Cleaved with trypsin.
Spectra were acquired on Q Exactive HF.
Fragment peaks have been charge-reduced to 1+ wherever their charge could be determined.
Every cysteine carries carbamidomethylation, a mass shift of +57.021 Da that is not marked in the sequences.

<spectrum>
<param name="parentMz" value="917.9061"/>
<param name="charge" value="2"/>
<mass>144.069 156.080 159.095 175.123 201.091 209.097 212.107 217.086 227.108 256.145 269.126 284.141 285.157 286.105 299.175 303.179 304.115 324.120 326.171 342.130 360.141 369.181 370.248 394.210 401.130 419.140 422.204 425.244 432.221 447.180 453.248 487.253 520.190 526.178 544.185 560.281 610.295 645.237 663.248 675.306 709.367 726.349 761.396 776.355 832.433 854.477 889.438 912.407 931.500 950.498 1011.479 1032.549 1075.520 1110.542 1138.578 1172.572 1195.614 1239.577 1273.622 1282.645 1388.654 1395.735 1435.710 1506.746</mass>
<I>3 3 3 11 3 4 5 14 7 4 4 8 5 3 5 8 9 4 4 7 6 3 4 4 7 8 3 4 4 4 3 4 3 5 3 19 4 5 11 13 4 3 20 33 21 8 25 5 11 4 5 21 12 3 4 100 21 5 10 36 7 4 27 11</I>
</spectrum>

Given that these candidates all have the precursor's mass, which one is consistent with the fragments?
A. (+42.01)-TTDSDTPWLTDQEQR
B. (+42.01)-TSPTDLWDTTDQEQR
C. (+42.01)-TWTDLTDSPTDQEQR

Candidate A.

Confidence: 99%
Peaks accounted for: 256.145 is PW-CO internal | 284.141 is PW internal | 286.105 is TDS-H2O internal | 303.179 is y2 | 304.115 is TDS internal | 342.130 is b3-H2O | 360.141 is b3 | 419.140 is TDSD internal | 432.221 is y3 | 544.185 is b5-H2O | 560.281 is y4 | 645.237 is b6-H2O | 663.248 is b6 | 675.306 is y5 | 776.355 is y6 | 889.438 is y7 | 1075.520 is y8 | 1172.572 is y9 | 1273.622 is y10 | 1388.654 is y11